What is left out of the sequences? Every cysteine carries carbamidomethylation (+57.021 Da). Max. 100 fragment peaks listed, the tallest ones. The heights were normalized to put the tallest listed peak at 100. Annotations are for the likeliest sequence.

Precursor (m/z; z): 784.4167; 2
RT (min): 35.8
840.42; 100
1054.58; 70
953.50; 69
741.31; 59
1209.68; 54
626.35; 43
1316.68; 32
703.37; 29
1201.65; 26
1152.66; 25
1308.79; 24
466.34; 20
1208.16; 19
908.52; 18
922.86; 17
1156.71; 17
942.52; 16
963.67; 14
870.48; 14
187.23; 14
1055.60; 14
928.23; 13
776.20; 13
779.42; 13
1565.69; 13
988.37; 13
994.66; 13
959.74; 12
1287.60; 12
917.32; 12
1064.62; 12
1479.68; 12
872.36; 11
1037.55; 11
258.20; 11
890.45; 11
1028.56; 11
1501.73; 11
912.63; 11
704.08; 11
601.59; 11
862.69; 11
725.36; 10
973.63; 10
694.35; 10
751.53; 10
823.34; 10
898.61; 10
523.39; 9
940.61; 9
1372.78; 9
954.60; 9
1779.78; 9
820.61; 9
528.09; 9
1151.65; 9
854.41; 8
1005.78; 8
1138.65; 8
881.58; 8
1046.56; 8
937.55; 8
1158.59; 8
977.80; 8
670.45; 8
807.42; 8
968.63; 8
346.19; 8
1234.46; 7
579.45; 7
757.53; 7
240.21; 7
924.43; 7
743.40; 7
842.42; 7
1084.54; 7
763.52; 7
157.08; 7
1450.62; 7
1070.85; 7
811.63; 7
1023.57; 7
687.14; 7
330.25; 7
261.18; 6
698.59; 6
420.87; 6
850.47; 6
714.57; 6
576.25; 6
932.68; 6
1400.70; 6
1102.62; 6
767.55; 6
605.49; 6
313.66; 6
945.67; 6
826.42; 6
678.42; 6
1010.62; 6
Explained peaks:
579.45	y_5
870.48	y_7 +QY
1054.58	y_9 +LA
528.09	y_9²⁺
1151.65	y_10 +P
576.25	y_10²⁺
261.18	b_2 +YP
698.59	b_7
826.42	b_8 +Q
1046.56	b_10 +YG
157.08	y_1-H2O
725.36	y_6-NH3
924.43	y_8-NH3
1037.55	y_9-NH3
1028.56	b_10-H2O
670.45	a_7
1055.60	y_9 M+1
Match: YPVGPLAQYGLYAR 90%
Elemental formula: C75H110N18O19
Calculated monoisotopic mass: 1566.8195 Da
Mass error: -0.4 ppm
Share of listed intensity explained: 15%
Bonds covered: 7 of 13
Measured neutral mass: 1566.819 Da
Order not fixed by the main ion series: Y1-P2, V3-G4, L6-A7, L11-R14

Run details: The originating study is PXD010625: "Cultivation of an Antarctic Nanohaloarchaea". Conditions of this sample: run type: fraction series; organism: Candidatus Nanohaloarchaeum antarcticus with Halorubrum lacusprofundi (enrichment co-culture); material: cells (whole cell protein extract); extract: SDS-PAGE gel slice, in-gel trypsin digest; fraction: gel slice 52-95 kDa. Enzymatic digestion was performed using trypsin. Instrument: Orbitrap Fusion Lumos. Low-resolution MS/MS; allow 0.5 m/z on fragment masses.